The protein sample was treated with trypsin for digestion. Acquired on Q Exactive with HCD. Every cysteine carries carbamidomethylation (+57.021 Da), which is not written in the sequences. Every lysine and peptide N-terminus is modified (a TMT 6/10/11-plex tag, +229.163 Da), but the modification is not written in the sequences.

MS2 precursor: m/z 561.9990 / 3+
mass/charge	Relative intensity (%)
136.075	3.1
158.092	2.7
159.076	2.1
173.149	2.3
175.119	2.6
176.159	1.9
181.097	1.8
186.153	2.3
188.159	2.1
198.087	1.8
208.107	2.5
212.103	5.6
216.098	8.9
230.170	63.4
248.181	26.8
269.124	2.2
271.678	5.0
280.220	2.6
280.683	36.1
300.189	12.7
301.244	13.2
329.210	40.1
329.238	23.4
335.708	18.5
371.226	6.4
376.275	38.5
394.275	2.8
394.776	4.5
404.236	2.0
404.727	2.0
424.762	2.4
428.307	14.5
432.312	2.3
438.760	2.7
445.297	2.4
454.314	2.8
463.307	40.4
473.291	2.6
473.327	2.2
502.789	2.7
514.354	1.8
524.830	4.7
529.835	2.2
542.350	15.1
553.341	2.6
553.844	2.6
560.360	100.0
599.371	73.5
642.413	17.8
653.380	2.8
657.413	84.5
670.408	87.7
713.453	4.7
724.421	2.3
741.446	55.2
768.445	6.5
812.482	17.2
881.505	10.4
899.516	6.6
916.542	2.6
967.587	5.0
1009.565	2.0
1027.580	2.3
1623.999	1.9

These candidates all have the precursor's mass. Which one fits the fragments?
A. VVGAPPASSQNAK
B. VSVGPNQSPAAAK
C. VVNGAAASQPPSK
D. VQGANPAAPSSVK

Chosen: C (VVNGAAASQPPSK). b and y ions that find a matching peak: 3 for A, 2 for B, 15 for C and 2 for D.

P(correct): 99%
Peaks accounted for: 560.36 (y3), 670.41 (b5), 657.41 (y4), 599.37 (b4), 230.17 (intact tag), 741.45 (b6), 463.31 (y2), 329.21 (y4^2), 376.28 (y1), 280.68 (y3^2), 329.24 (b1), 642.41 (a5), 812.48 (b7), 542.35 (b3), 428.31 (b2), 301.24 (a1), 881.51 (b8-18), 216.10 (internal SQ), 899.52 (b8), 768.45 (y5-17), 271.68 (y3-18^2), 713.45 (a6), 653.38 (b5-17), 445.30 (y2-18), 1027.58 (b9), 724.42 (b6-17), 159.08 (internal AS), 1009.57 (b9-18), 198.09 (internal SQ-18), 514.35 (a3)